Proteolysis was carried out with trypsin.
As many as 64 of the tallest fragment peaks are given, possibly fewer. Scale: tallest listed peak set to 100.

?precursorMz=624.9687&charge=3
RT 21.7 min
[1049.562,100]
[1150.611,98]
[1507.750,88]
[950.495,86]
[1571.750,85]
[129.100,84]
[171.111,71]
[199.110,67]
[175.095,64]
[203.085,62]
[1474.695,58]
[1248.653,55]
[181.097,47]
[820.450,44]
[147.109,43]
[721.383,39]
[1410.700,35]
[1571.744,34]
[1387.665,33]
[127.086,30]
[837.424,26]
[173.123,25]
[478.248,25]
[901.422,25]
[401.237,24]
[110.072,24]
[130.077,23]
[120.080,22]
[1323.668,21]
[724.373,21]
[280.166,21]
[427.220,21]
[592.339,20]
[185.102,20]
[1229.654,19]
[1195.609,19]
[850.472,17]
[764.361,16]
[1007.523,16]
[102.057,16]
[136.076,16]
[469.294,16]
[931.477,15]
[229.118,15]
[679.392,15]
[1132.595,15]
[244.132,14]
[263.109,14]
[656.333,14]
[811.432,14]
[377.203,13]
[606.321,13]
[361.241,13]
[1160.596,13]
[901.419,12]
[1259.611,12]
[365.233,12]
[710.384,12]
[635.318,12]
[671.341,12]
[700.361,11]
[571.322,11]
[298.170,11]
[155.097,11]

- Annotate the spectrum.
  635.32 y5, 764.36 y6 +E, 901.42 y7 +H, 1259.61 y11, 1387.67 y13 +GA, 1474.70 y14 +S, 1571.75 y15 +P, 203.09 b2 +AM, 571.32 y5-CH4SO, 700.36 y6-CH4SO, 837.42 y7-CH4SO, 1007.52 y9-CH4SO, 1195.61 y11-CH4SO, 1323.67 y13-CH4SO, 1410.70 y14-CH4SO, 1507.75 y15-CH4SO, 110.07 H immonium

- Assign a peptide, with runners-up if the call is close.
  1) AMVPSGASTGIHEALEM[+15.9949]R	99%

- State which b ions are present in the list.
  b2.